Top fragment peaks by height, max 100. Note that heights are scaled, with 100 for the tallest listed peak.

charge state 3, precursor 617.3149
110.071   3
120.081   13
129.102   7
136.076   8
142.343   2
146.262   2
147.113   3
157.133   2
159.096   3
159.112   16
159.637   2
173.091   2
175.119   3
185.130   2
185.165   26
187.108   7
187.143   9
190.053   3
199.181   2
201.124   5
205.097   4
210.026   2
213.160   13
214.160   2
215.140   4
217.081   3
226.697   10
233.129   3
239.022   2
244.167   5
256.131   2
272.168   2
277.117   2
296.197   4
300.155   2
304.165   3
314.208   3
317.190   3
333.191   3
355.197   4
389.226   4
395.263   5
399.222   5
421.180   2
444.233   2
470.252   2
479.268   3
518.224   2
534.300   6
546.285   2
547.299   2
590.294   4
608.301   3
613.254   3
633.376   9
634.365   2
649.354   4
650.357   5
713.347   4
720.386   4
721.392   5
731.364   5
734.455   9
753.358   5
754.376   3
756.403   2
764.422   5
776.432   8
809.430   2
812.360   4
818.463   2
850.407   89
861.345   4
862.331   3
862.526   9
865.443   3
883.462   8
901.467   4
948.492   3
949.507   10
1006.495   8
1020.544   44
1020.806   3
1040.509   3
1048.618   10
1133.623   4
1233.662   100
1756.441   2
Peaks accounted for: 147.113: y(1); 333.191: y(2); 590.294: y(4); 753.358: y(5); 850.407: y(6); 1006.495: y(8); 754.376: y(13)^2; 215.140: b(2); 731.364: b(7); 901.467: b(9); 129.102: y(1)-H2O; 444.233: y(3)-NH3; 713.347: b(7)-H2O; 883.462: b(9)-H2O; 187.143: a(2); 518.224: internal PYEQ; 136.076: immonium Y
Putative peptide: TIQTAESLGVPYEQWK
Reliability: secure, 99%
PTMs: none | Molecular formula: C84H128N20O27 | Bond coverage: 10 of 15 | From protein: 6-phosphofructo-2-kinase/fructose-2,6-bisphosphatase 2 (PFKFB2, O60825) | Location: 307-322 | Species: Homo sapiens | Neutral mass: 1848.923 Da

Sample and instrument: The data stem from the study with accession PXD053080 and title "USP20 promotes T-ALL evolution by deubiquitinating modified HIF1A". The sample material stems from Homo sapiens. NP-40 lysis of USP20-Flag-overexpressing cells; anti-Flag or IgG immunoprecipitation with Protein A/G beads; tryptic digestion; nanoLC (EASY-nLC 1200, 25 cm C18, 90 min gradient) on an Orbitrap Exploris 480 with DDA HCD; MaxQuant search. Protein digestion was performed with trypsin. Source instrument: Orbitrap Exploris 480. The peak lists were processed by MaxQuant, which moves fragments of known charge to their 1+ m/z.